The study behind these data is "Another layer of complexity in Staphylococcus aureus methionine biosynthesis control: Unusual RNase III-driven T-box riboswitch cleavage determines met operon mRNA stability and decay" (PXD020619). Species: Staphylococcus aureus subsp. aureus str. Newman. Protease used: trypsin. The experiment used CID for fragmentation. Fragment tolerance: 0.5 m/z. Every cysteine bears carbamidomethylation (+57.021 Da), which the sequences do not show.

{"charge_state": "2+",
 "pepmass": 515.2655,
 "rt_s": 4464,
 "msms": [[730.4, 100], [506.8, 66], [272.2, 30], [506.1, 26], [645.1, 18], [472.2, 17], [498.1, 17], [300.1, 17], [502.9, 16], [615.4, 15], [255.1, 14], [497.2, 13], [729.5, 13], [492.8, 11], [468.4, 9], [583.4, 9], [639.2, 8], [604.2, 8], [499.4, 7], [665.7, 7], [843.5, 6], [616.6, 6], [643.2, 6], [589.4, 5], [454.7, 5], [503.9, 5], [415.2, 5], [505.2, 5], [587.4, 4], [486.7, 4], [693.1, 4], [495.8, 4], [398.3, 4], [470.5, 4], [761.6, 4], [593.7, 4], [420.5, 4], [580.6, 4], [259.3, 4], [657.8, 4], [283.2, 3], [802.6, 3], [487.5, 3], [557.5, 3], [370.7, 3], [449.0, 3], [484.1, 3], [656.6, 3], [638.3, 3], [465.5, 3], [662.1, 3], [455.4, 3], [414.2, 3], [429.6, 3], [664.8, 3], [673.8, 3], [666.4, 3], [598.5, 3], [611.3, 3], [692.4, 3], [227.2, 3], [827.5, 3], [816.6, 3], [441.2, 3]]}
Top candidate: WIDFAQNK[Label:13C(6)15N(2)], 98%
Modifications: a heavy SILAC label on K8
Elemental formula: C42[13C]6H68N10[15N]2O13
Monoisotopic mass: 1028.5171 Da
Share of listed intensity explained: 29%
Bond coverage: 4 of 7
Source protein: Oligopeptidase F (pepF, A0A0H3KGB8)
Precursor neutral mass: 1028.516 Da
Fragment ions: a2 at 272.2, b3 at 415.2, y4 at 468.4, y5 at 615.4, y5 M+1 at 616.6, y6 at 730.4, y7 at 843.5